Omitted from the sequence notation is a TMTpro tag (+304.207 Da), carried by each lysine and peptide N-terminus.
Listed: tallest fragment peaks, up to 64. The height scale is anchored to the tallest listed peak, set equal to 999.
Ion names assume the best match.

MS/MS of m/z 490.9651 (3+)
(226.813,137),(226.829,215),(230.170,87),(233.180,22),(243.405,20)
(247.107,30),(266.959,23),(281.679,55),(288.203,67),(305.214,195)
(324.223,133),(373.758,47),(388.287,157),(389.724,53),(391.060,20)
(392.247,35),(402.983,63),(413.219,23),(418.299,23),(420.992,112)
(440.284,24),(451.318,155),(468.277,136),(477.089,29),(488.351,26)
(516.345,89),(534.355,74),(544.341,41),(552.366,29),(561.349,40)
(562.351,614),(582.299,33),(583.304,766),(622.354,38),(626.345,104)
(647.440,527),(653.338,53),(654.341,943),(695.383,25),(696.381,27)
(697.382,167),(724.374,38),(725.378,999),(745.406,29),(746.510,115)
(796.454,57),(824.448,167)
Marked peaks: 451.318 -> y1; 534.355 -> y2; 647.440 -> y3; 324.223 -> y3++; 746.510 -> y4; 373.758 -> y4++; 468.277 -> b1; 583.304 -> b2; 654.341 -> b3; 725.378 -> b4; 824.448 -> b5; 516.345 -> y2-H2O; 440.284 -> a1; 626.345 -> a3; 697.382 -> a4; 796.454 -> a5; 305.214 -> tag ion
Possible identities: {"YDAAVIT[Dehydrated]K": "good"}
Mods: dehydration on T7; Formula: C56[13C]14H113N11[15N]4O18; Calculated monoisotopic mass: 1469.8739 Da; Matched intensity: 68%; Protein match: Large ribosomal subunit protein uL4 (rplD, P61061); Residues: 187-194; Species: Bdellovibrio bacteriovorus; Stretches of unproven order: none

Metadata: Protein digestion was performed with trypsin. The peptides were measured on Orbitrap Fusion Lumos.